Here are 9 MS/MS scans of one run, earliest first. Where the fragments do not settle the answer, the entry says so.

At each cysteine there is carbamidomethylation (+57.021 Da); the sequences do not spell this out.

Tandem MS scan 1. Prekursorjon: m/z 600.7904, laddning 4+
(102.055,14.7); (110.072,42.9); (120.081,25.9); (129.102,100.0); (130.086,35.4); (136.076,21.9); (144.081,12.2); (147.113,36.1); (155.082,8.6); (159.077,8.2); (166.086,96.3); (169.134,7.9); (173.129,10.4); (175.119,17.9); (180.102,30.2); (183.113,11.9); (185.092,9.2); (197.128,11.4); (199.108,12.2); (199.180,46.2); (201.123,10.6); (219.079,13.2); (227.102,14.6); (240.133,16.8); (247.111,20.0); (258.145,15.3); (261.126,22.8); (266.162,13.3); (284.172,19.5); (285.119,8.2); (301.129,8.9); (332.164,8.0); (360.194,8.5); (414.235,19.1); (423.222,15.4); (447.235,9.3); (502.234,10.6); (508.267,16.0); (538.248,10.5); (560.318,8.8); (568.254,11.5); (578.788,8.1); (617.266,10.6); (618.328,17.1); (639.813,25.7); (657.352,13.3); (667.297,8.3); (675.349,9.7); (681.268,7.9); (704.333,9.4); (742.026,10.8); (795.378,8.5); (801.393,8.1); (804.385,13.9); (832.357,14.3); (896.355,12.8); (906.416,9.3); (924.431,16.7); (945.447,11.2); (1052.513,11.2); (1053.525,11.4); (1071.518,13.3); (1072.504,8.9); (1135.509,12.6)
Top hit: LIM(ox)RFDDTNPEKEKEDFEK
Est. probability: 90%
Theoretical neutral mass: 2399.1315 Da | Source protein: Bifunctional glutamate/proline--tRNA ligase (EPRS1, P07814) | Organism: Homo sapiens
Marked peaks:
(102.055,14.7) <immonium E>; (110.072,42.9) <none>; (120.081,25.9) <immonium F>; (129.102,100.0) <y1-H2O+>; (130.086,35.4) <y1-NH3+>; (136.076,21.9) <none>; (144.081,12.2) <none>; (147.113,36.1) <y1+>; (155.082,8.6) <none>; (159.077,8.2) <none>; (166.086,96.3) <none>; (169.134,7.9) <none>; (173.129,10.4) <none>; (175.119,17.9) <none>; (180.102,30.2) <none>; (183.113,11.9) <none>; (185.092,9.2) <none>; (197.128,11.4) <none>; (199.108,12.2) <none>; (199.180,46.2) <a2+>; (201.123,10.6) <none>; (219.079,13.2) <none>; (227.102,14.6) <none>; (240.133,16.8) <none>; (247.111,20.0) <none>; (258.145,15.3) <y2-H2O+>; (261.126,22.8) <none>; (266.162,13.3) <none>; (284.172,19.5) <none>; (285.119,8.2) <none>; (301.129,8.9) <none>; (332.164,8.0) <none>; (360.194,8.5) <none>; (414.235,19.1) <none>; (423.222,15.4) <y3+>; (447.235,9.3) <none>; (502.234,10.6) <none>; (508.267,16.0) <none>; (538.248,10.5) <y4+>; (560.318,8.8) <none>; (568.254,11.5) <none>; (578.788,8.1) <none>; (617.266,10.6) <none>; (618.328,17.1) <none>; (639.813,25.7) <y10++>; (657.352,13.3) <none>; (667.297,8.3) <y5+>; (675.349,9.7) <none>; (681.268,7.9) <none>; (704.333,9.4) <none>; (742.026,10.8) <none>; (795.378,8.5) <y6+>; (801.393,8.1) <none>; (804.385,13.9) <none>; (832.357,14.3) <none>; (896.355,12.8) <none>; (906.416,9.3) <y7-H2O+>; (924.431,16.7) <y7+>; (945.447,11.2) <none>; (1052.513,11.2) <y8+>; (1053.525,11.4) <y8+ 13C>; (1071.518,13.3) <none>; (1072.504,8.9) <none>; (1135.509,12.6) <y18-NH3++>

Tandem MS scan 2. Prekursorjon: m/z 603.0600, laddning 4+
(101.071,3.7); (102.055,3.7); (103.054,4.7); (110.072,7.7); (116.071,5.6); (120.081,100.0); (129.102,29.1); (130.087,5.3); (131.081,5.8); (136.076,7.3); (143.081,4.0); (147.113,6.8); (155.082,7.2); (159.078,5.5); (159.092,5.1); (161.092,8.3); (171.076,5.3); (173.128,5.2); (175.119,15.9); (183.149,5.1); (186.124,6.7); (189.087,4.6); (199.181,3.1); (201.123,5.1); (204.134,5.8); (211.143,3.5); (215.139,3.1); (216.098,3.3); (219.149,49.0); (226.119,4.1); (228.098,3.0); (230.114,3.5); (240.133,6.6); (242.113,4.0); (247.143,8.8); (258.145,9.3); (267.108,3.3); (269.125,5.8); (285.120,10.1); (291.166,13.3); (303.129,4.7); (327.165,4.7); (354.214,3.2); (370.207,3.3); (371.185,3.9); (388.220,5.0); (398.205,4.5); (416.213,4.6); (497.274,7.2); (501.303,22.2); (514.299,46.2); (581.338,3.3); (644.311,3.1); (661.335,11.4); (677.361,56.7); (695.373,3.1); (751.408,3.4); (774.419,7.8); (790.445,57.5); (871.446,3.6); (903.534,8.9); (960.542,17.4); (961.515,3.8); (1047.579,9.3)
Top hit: FVTSN(deam)TQELGKDKWLCPLSGK
Est. probability: 50%
Other possibilities: FVTSNTQ(deam)ELGKDKWLCPLSGK (30%); FVTSNTQELGKDKWLCPLSGK isolated at M+1 (5%)
Source protein: Serrate RNA effector molecule homolog (SRRT, Q9BXP5) | Organism: Homo sapiens
Marked peaks under the best match:
(101.071,3.7) <immonium Q>; (102.055,3.7) <immonium E>; (103.054,4.7) <none>; (110.072,7.7) <none>; (116.071,5.6) <none>; (120.081,100.0) <immonium F>; (129.102,29.1) <y1-H2O+>; (130.087,5.3) <y1-NH3+>; (131.081,5.8) <none>; (136.076,7.3) <none>; (143.081,4.0) <none>; (147.113,6.8) <y1+>; (155.082,7.2) <none>; (159.078,5.5) <none>; (159.092,5.1) <immonium W>; (161.092,8.3) <none>; (171.076,5.3) <none>; (173.128,5.2) <none>; (175.119,15.9) <none>; (183.149,5.1) <none>; (186.124,6.7) <y2-H2O+>; (189.087,4.6) <none>; (199.181,3.1) <none>; (201.123,5.1) <none>; (204.134,5.8) <y2+>; (211.143,3.5) <none>; (215.139,3.1) <none>; (216.098,3.3) <none>; (219.149,49.0) <a2+>; (226.119,4.1) <none>; (228.098,3.0) <none>; (230.114,3.5) <none>; (240.133,6.6) <int LSG-H2O>; (242.113,4.0) <none>; (247.143,8.8) <b2+>; (258.145,9.3) <int LSG>; (267.108,3.3) <none>; (269.125,5.8) <none>; (285.120,10.1) <none>; (291.166,13.3) <y3+>; (303.129,4.7) <none>; (327.165,4.7) <none>; (354.214,3.2) <none>; (370.207,3.3) <none>; (371.185,3.9) <none>; (388.220,5.0) <none>; (398.205,4.5) <none>; (416.213,4.6) <none>; (497.274,7.2) <none>; (501.303,22.2) <y5+>; (514.299,46.2) <none>; (581.338,3.3) <none>; (644.311,3.1) <y6-NH3+>; (661.335,11.4) <y6+>; (677.361,56.7) <none>; (695.373,3.1) <none>; (751.408,3.4) <y13++>; (774.419,7.8) <y7+>; (790.445,57.5) <none>; (871.446,3.6) <y15-NH3++>; (903.534,8.9) <none>; (960.542,17.4) <none>; (961.515,3.8) <none>; (1047.579,9.3) <none>

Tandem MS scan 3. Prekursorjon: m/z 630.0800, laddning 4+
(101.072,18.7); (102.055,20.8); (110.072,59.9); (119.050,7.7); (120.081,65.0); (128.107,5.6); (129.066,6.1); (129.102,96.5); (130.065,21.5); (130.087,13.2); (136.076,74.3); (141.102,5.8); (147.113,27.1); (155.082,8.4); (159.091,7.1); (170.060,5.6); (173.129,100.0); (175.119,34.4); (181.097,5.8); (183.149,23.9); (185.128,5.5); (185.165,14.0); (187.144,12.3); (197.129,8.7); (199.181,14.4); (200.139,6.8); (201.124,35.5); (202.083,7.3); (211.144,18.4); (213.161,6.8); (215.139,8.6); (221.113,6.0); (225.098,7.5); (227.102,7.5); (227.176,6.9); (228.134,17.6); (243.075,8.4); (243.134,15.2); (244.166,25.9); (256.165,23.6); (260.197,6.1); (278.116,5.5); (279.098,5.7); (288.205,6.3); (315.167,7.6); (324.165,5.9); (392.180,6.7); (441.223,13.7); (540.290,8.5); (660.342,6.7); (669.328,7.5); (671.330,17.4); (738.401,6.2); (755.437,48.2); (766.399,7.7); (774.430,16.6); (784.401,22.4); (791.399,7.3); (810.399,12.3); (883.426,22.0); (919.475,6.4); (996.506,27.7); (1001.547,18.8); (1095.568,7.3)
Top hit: KLQEDGLLSN(deam)VSHVIVDEVHER
Est. probability: 45%
Other possibilities: KLQ(deam)EDGLLSNVSHVIVDEVHER (25%); KLQEDGLLSNVSHVIVDEVHER isolated at M+1 (20%)
Source protein: ATP-dependent RNA helicase DHX29 (DHX29, Q7Z478) | Organism: Homo sapiens
Marked peaks under the best match:
(101.072,18.7) <immonium Q>; (102.055,20.8) <immonium E>; (110.072,59.9) <immonium H>; (119.050,7.7) <none>; (120.081,65.0) <none>; (128.107,5.6) <none>; (129.066,6.1) <none>; (129.102,96.5) <none>; (130.065,21.5) <none>; (130.087,13.2) <none>; (136.076,74.3) <none>; (141.102,5.8) <none>; (147.113,27.1) <none>; (155.082,8.4) <none>; (159.091,7.1) <none>; (170.060,5.6) <none>; (173.129,100.0) <none>; (175.119,34.4) <y1+>; (181.097,5.8) <none>; (183.149,23.9) <none>; (185.128,5.5) <none>; (185.165,14.0) <none>; (187.144,12.3) <none>; (197.129,8.7) <none>; (199.181,14.4) <none>; (200.139,6.8) <none>; (201.124,35.5) <none>; (202.083,7.3) <none>; (211.144,18.4) <none>; (213.161,6.8) <none>; (215.139,8.6) <none>; (221.113,6.0) <y3++>; (225.098,7.5) <none>; (227.102,7.5) <none>; (227.176,6.9) <none>; (228.134,17.6) <none>; (243.075,8.4) <none>; (243.134,15.2) <none>; (244.166,25.9) <none>; (256.165,23.6) <none>; (260.197,6.1) <none>; (278.116,5.5) <none>; (279.098,5.7) <none>; (288.205,6.3) <none>; (315.167,7.6) <none>; (324.165,5.9) <none>; (392.180,6.7) <none>; (441.223,13.7) <y3+>; (540.290,8.5) <y4+>; (660.342,6.7) <y11++>; (669.328,7.5) <y5+>; (671.330,17.4) <b6+>; (738.401,6.2) <none>; (755.437,48.2) <none>; (766.399,7.7) <b7-H2O+>; (774.430,16.6) <none>; (784.401,22.4) <none>; (791.399,7.3) <none>; (810.399,12.3) <none>; (883.426,22.0) <y7+>; (919.475,6.4) <none>; (996.506,27.7) <y8+>; (1001.547,18.8) <none>; (1095.568,7.3) <y9+>

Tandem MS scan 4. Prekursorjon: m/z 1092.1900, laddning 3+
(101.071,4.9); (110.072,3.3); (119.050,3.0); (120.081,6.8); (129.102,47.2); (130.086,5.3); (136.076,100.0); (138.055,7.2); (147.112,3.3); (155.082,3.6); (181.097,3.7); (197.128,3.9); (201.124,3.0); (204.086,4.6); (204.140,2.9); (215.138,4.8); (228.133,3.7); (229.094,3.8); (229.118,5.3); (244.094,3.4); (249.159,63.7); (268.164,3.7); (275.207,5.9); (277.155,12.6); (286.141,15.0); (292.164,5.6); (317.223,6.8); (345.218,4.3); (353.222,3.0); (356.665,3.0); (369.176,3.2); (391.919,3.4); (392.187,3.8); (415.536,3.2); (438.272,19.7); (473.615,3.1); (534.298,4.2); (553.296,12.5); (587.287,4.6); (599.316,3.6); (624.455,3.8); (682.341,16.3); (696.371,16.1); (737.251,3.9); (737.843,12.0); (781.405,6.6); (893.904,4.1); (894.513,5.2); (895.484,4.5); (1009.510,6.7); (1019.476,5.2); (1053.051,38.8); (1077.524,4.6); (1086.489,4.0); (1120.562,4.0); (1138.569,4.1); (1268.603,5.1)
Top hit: YLDGLTAERTSQNSELNNMQDLVEDYKK
Est. probability: 90%
Theoretical neutral mass: 3273.5460 Da | Source protein: Keratin, type II cytoskeletal 2 epidermal (KRT2, P35908) | Organism: Homo sapiens
Marked peaks:
(101.071,4.9) <immonium Q>; (110.072,3.3) <none>; (119.050,3.0) <none>; (120.081,6.8) <none>; (129.102,47.2) <y1-H2O+>; (130.086,5.3) <y1-NH3+>; (136.076,100.0) <immonium Y>; (138.055,7.2) <none>; (147.112,3.3) <y1+>; (155.082,3.6) <none>; (181.097,3.7) <none>; (197.128,3.9) <int LT-H2O>; (201.124,3.0) <int LD-CO>; (204.086,4.6) <none>; (204.140,2.9) <none>; (215.138,4.8) <int LT>; (228.133,3.7) <int LN>; (229.094,3.8) <int NN>; (229.118,5.3) <int LD>; (244.094,3.4) <int QD>; (249.159,63.7) <a2+>; (268.164,3.7) <none>; (275.207,5.9) <y2+>; (277.155,12.6) <b2+>; (286.141,15.0) <int LDG>; (292.164,5.6) <int YK>; (317.223,6.8) <none>; (345.218,4.3) <none>; (353.222,3.0) <none>; (356.665,3.0) <none>; (369.176,3.2) <none>; (391.919,3.4) <none>; (392.187,3.8) <b3+>; (415.536,3.2) <none>; (438.272,19.7) <y3+>; (473.615,3.1) <none>; (534.298,4.2) <none>; (553.296,12.5) <y4+>; (587.287,4.6) <none>; (599.316,3.6) <none>; (624.455,3.8) <none>; (682.341,16.3) <y5+>; (696.371,16.1) <none>; (737.251,3.9) <none>; (737.843,12.0) <none>; (781.405,6.6) <y6+>; (893.904,4.1) <none>; (894.513,5.2) <none>; (895.484,4.5) <none>; (1009.510,6.7) <y8+>; (1019.476,5.2) <none>; (1053.051,38.8) <none>; (1077.524,4.6) <none>; (1086.489,4.0) <none>; (1120.562,4.0) <b10+>; (1138.569,4.1) <none>; (1268.603,5.1) <y10+>

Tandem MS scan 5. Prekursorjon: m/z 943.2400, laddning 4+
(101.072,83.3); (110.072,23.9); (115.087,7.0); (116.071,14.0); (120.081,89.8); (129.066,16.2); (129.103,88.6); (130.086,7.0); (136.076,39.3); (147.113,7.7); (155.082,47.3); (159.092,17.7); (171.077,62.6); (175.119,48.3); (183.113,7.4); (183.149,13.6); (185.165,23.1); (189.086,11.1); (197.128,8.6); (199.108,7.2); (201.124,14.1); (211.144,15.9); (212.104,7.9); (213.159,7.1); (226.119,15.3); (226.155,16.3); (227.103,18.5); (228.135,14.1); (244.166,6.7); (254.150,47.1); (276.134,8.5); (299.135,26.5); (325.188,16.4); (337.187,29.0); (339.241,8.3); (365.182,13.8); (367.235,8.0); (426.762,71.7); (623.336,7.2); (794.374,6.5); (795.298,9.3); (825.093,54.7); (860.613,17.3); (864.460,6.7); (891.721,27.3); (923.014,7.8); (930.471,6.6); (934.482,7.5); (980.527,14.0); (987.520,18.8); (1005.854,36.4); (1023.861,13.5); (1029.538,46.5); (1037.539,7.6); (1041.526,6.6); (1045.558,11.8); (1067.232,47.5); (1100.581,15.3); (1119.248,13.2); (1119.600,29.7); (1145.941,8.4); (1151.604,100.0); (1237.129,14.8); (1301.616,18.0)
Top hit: STQPGVIASQ(deam)VLDLRDDEFSVSSVLASDVIHATRR
Est. probability: 40%
Other possibilities: STQPGVIASQVLDLRDDEFSVSSVLASDVIHATRR isolated at M+1 (15%); other (45%)
Marked peaks under the best match:
(101.072,83.3) <immonium Q>; (110.072,23.9) <immonium H>; (115.087,7.0) <none>; (116.071,14.0) <none>; (120.081,89.8) <immonium F>; (129.066,16.2) <none>; (129.103,88.6) <none>; (130.086,7.0) <none>; (136.076,39.3) <none>; (147.113,7.7) <none>; (155.082,47.3) <none>; (159.092,17.7) <none>; (171.077,62.6) <b2-H2O+>; (175.119,48.3) <y1+>; (183.113,7.4) <none>; (183.149,13.6) <none>; (185.165,23.1) <none>; (189.086,11.1) <b2+>; (197.128,8.6) <none>; (199.108,7.2) <none>; (201.124,14.1) <none>; (211.144,15.9) <none>; (212.104,7.9) <none>; (213.159,7.1) <none>; (226.119,15.3) <none>; (226.155,16.3) <none>; (227.103,18.5) <none>; (228.135,14.1) <none>; (244.166,6.7) <none>; (254.150,47.1) <int PGV>; (276.134,8.5) <none>; (299.135,26.5) <b3-H2O+>; (325.188,16.4) <none>; (337.187,29.0) <none>; (339.241,8.3) <none>; (365.182,13.8) <none>; (367.235,8.0) <int PGVI>; (426.762,71.7) <y7++>; (623.336,7.2) <y5-NH3+>; (794.374,6.5) <none>; (795.298,9.3) <none>; (825.093,54.7) <y22+++>; (860.613,17.3) <none>; (864.460,6.7) <none>; (891.721,27.3) <none>; (923.014,7.8) <y17++>; (930.471,6.6) <none>; (934.482,7.5) <none>; (980.527,14.0) <none>; (987.520,18.8) <y18++>; (1005.854,36.4) <none>; (1023.861,13.5) <none>; (1029.538,46.5) <none>; (1037.539,7.6) <y9-NH3+>; (1041.526,6.6) <none>; (1045.558,11.8) <none>; (1067.232,47.5) <none>; (1100.581,15.3) <y30+++>; (1119.248,13.2) <none>; (1119.600,29.7) <y31+++>; (1145.941,8.4) <none>; (1151.604,100.0) <none>; (1237.129,14.8) <y22++>; (1301.616,18.0) <none>

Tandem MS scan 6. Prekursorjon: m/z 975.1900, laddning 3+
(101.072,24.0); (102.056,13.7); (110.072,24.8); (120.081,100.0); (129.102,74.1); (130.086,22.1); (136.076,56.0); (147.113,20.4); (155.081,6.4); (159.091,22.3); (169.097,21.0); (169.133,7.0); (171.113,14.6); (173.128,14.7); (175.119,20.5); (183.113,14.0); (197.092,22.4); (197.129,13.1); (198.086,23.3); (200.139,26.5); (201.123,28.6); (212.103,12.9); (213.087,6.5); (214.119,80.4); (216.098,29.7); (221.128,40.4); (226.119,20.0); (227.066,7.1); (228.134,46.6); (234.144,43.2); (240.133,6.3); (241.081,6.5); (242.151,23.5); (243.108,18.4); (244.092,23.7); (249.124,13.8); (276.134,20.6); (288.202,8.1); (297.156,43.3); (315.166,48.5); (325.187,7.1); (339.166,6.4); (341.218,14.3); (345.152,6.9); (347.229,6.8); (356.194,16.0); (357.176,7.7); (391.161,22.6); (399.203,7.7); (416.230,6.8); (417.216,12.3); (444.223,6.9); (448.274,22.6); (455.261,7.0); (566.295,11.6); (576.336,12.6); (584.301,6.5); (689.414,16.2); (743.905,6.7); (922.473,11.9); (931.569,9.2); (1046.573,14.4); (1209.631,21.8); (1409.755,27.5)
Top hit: VNTFQDLQNLNLLSLYDNKLQTISK isolated at M+1
Est. probability: 75%
Other possibilities: other (25%)
Marked peaks:
(101.072,24.0) <immonium Q>; (102.056,13.7) <none>; (110.072,24.8) <none>; (120.081,100.0) <immonium F>; (129.102,74.1) <y1-H2O+>; (130.086,22.1) <y1-NH3+>; (136.076,56.0) <immonium Y>; (147.113,20.4) <y1+>; (155.081,6.4) <none>; (159.091,22.3) <none>; (169.097,21.0) <none>; (169.133,7.0) <none>; (171.113,14.6) <none>; (173.128,14.7) <int LS-CO>; (175.119,20.5) <none>; (183.113,14.0) <int LS-H2O>; (197.092,22.4) <b2-NH3+>; (197.129,13.1) <none>; (198.086,23.3) <int NT-H2O>; (200.139,26.5) <int NL-CO>; (201.123,28.6) <int LS>; (212.103,12.9) <none>; (213.087,6.5) <none>; (214.119,80.4) <b2+>; (216.098,29.7) <int NT>; (221.128,40.4) <int TF-CO>; (226.119,20.0) <none>; (227.066,7.1) <none>; (228.134,46.6) <int NL>; (234.144,43.2) <y2+>; (240.133,6.3) <none>; (241.081,6.5) <none>; (242.151,23.5) <int LQ>; (243.108,18.4) <int QN>; (244.092,23.7) <int QD>; (249.124,13.8) <int TF>; (276.134,20.6) <int FQ>; (288.202,8.1) <none>; (297.156,43.3) <b3-H2O+>; (315.166,48.5) <b3+>; (325.187,7.1) <none>; (339.166,6.4) <none>; (341.218,14.3) <int LNL>; (345.152,6.9) <none>; (347.229,6.8) <y3+>; (356.194,16.0) <int LQN>; (357.176,7.7) <int QDL>; (391.161,22.6) <int FQD>; (399.203,7.7) <none>; (416.230,6.8) <none>; (417.216,12.3) <none>; (444.223,6.9) <b4-H2O+>; (448.274,22.6) <y4+>; (455.261,7.0) <int NLNL>; (566.295,11.6) <none>; (576.336,12.6) <y5+>; (584.301,6.5) <none>; (689.414,16.2) <y6+>; (743.905,6.7) <none>; (922.473,11.9) <none>; (931.569,9.2) <y8+>; (1046.573,14.4) <y9+>; (1209.631,21.8) <y10+>; (1409.755,27.5) <y12+>

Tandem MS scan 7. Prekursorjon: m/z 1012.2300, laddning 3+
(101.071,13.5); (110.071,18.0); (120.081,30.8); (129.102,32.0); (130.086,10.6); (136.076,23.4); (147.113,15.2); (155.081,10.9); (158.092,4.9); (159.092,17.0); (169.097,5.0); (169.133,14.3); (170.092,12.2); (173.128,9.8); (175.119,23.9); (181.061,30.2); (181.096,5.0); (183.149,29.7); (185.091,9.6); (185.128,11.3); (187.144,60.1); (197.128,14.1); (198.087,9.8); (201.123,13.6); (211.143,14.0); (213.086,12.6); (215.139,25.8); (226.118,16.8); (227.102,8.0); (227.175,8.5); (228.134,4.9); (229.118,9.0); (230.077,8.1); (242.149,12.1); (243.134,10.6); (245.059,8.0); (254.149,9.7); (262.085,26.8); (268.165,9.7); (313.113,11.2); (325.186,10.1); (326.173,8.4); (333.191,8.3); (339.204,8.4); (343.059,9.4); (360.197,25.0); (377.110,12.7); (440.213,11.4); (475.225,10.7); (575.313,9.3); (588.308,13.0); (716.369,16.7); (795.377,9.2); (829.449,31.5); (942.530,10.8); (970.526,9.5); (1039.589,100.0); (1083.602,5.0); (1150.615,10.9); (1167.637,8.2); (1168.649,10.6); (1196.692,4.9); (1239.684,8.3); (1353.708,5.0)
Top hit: TIEDLRNKIIAATIENAQPILQIDNAR isolated at M+1
Est. probability: 80%
Other possibilities: TIEDLRNKIIAATIEN(deam)AQPILQIDNAR (5%)
Source protein: Keratin, type I cytoskeletal 16 (KRT16, P08779) | Organism: Homo sapiens
Marked peaks under the best match:
(101.071,13.5) <immonium Q>; (110.071,18.0) <none>; (120.081,30.8) <none>; (129.102,32.0) <none>; (130.086,10.6) <none>; (136.076,23.4) <none>; (147.113,15.2) <none>; (155.081,10.9) <none>; (158.092,4.9) <y1-NH3+>; (159.092,17.0) <none>; (169.097,5.0) <none>; (169.133,14.3) <none>; (170.092,12.2) <none>; (173.128,9.8) <none>; (175.119,23.9) <y1+>; (181.061,30.2) <none>; (181.096,5.0) <none>; (183.149,29.7) <int PI-CO>; (185.091,9.6) <none>; (185.128,11.3) <int IA>; (187.144,60.1) <a2+>; (197.128,14.1) <b2-H2O+>; (198.087,9.8) <none>; (201.123,13.6) <int DL-CO>; (211.143,14.0) <int PI>; (213.086,12.6) <none>; (215.139,25.8) <b2+>; (226.118,16.8) <int QP>; (227.102,8.0) <none>; (227.175,8.5) <int II>; (228.134,4.9) <none>; (229.118,9.0) <int DL>; (230.077,8.1) <int DN>; (242.149,12.1) <int LQ>; (243.134,10.6) <int IE>; (245.059,8.0) <none>; (254.149,9.7) <none>; (262.085,26.8) <none>; (268.165,9.7) <none>; (313.113,11.2) <none>; (325.186,10.1) <none>; (326.173,8.4) <b3-H2O+>; (333.191,8.3) <none>; (339.204,8.4) <int QPI>; (343.059,9.4) <none>; (360.197,25.0) <y3+>; (377.110,12.7) <none>; (440.213,11.4) <none>; (475.225,10.7) <y4+>; (575.313,9.3) <y10-H2O++>; (588.308,13.0) <y5+>; (716.369,16.7) <y6+>; (795.377,9.2) <none>; (829.449,31.5) <y7+>; (942.530,10.8) <y8+>; (970.526,9.5) <b8+>; (1039.589,100.0) <y9+>; (1083.602,5.0) <b9+>; (1150.615,10.9) <y10-NH3+>; (1167.637,8.2) <y10+>; (1168.649,10.6) <y10+ 13C>; (1196.692,4.9) <b10+>; (1239.684,8.3) <none>; (1353.708,5.0) <none>

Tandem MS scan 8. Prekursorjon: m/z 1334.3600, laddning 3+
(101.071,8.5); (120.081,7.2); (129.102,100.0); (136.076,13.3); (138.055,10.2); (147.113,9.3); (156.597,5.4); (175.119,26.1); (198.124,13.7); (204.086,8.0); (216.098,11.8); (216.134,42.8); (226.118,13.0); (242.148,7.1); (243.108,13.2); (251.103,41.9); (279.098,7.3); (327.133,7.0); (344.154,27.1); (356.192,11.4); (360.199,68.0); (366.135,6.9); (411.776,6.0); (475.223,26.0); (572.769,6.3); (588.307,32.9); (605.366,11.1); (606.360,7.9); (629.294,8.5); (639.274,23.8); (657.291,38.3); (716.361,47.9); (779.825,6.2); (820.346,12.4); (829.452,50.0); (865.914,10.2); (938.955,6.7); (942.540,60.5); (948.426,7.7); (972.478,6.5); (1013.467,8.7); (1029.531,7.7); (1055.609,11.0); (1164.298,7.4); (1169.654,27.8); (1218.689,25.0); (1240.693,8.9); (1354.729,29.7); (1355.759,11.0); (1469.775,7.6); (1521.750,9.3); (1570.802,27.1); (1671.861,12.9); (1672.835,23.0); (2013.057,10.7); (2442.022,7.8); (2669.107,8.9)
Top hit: DYSKYYKTIDDLKN(deam)QILNLTTDNANILLQIDNAR
Est. probability: 35%
Other possibilities: DYSKYYKTIDDLKNQILNLTTDNANILLQIDNAR isolated at M+1 (30%); DYSKYYKTIDDLKNQ(deam)ILNLTTDNANILLQIDNAR (25%); DYSKYYKTIDDLKNQILN(deam)LTTDNANILLQIDNAR (10%)
Source protein: Keratin, type I cytoskeletal 10 (KRT10, P13645) | Organism: Homo sapiens
Marked peaks under the best match:
(101.071,8.5) <immonium Q>; (120.081,7.2) <none>; (129.102,100.0) <none>; (136.076,13.3) <immonium Y>; (138.055,10.2) <none>; (147.113,9.3) <none>; (156.597,5.4) <none>; (175.119,26.1) <y1+>; (198.124,13.7) <int SK-H2O>; (204.086,8.0) <none>; (216.098,11.8) <none>; (216.134,42.8) <int SK>; (226.118,13.0) <none>; (242.148,7.1) <int QI>; (243.108,13.2) <none>; (251.103,41.9) <a2+>; (279.098,7.3) <b2+>; (327.133,7.0) <int YY>; (344.154,27.1) <none>; (356.192,11.4) <none>; (360.199,68.0) <y3+>; (366.135,6.9) <b3+>; (411.776,6.0) <none>; (475.223,26.0) <y4+>; (572.769,6.3) <none>; (588.307,32.9) <y5+>; (605.366,11.1) <none>; (606.360,7.9) <none>; (629.294,8.5) <a5+>; (639.274,23.8) <b5-H2O+>; (657.291,38.3) <b5+>; (716.361,47.9) <y6+>; (779.825,6.2) <none>; (820.346,12.4) <b6+>; (829.452,50.0) <y7+>; (865.914,10.2) <b14-H2O++>; (938.955,6.7) <b15++>; (942.540,60.5) <y8+>; (948.426,7.7) <none>; (972.478,6.5) <none>; (1013.467,8.7) <none>; (1029.531,7.7) <none>; (1055.609,11.0) <y9+>; (1164.298,7.4) <none>; (1169.654,27.8) <y10+>; (1218.689,25.0) <none>; (1240.693,8.9) <y11+>; (1354.729,29.7) <y12+>; (1355.759,11.0) <none>; (1469.775,7.6) <y13+>; (1521.750,9.3) <b26-NH3++>; (1570.802,27.1) <y14+>; (1671.861,12.9) <y15+>; (1672.835,23.0) <none>; (2013.057,10.7) <none>; (2442.022,7.8) <none>; (2669.107,8.9) <none>

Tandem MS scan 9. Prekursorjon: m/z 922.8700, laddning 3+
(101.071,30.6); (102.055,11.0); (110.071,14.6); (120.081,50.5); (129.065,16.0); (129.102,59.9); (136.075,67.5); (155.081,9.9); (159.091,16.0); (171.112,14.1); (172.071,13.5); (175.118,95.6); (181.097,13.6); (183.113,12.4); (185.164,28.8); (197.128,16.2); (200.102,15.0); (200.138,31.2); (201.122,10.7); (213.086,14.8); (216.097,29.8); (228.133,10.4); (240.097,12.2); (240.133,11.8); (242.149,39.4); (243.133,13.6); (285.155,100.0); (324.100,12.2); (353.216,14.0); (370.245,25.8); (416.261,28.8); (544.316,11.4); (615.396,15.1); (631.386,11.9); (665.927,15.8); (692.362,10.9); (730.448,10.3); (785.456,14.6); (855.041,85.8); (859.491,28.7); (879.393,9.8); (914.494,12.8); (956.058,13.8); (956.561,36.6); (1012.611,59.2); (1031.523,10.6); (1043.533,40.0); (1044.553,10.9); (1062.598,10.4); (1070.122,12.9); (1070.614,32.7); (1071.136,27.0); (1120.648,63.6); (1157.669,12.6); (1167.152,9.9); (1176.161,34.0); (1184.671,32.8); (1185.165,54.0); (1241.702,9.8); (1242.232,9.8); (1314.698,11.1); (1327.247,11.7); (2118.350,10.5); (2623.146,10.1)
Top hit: IGNLQTDLSDGLRLIALLEVLSQKR isolated at M+1
Est. probability: 85%
Other possibilities: other (15%)
Theoretical neutral mass: 2764.5811 Da | Source protein: Filamin-B (FLNB, O75369) | Organism: Homo sapiens
Marked peaks:
(101.071,30.6) <immonium Q>; (102.055,11.0) <immonium E>; (110.071,14.6) <none>; (120.081,50.5) <none>; (129.065,16.0) <none>; (129.102,59.9) <none>; (136.075,67.5) <none>; (155.081,9.9) <none>; (159.091,16.0) <none>; (171.112,14.1) <b2+>; (172.071,13.5) <none>; (175.118,95.6) <y1+>; (181.097,13.6) <none>; (183.113,12.4) <none>; (185.164,28.8) <none>; (197.128,16.2) <none>; (200.102,15.0) <none>; (200.138,31.2) <none>; (201.122,10.7) <none>; (213.086,14.8) <none>; (216.097,29.8) <none>; (228.133,10.4) <none>; (240.097,12.2) <none>; (240.133,11.8) <none>; (242.149,39.4) <none>; (243.133,13.6) <none>; (285.155,100.0) <b3+>; (324.100,12.2) <none>; (353.216,14.0) <none>; (370.245,25.8) <none>; (416.261,28.8) <none>; (544.316,11.4) <none>; (615.396,15.1) <none>; (631.386,11.9) <y5+>; (665.927,15.8) <none>; (692.362,10.9) <b13++>; (730.448,10.3) <y6+>; (785.456,14.6) <none>; (855.041,85.8) <y15++>; (859.491,28.7) <y7+>; (879.393,9.8) <none>; (914.494,12.8) <none>; (956.058,13.8) <none>; (956.561,36.6) <none>; (1012.611,59.2) <y18++>; (1031.523,10.6) <none>; (1043.533,40.0) <none>; (1044.553,10.9) <none>; (1062.598,10.4) <none>; (1070.122,12.9) <y19++>; (1070.614,32.7) <none>; (1071.136,27.0) <none>; (1120.648,63.6) <y20++>; (1157.669,12.6) <none>; (1167.152,9.9) <none>; (1176.161,34.0) <y21-NH3++>; (1184.671,32.8) <y21++>; (1185.165,54.0) <y21++ 13C>; (1241.702,9.8) <none>; (1242.232,9.8) <none>; (1314.698,11.1) <none>; (1327.247,11.7) <none>; (2118.350,10.5) <none>; (2623.146,10.1) <none>

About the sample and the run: The sample analysed here came from Homo sapiens. For digestion, trypsin was used. The spectra were recorded with HCD fragmentation.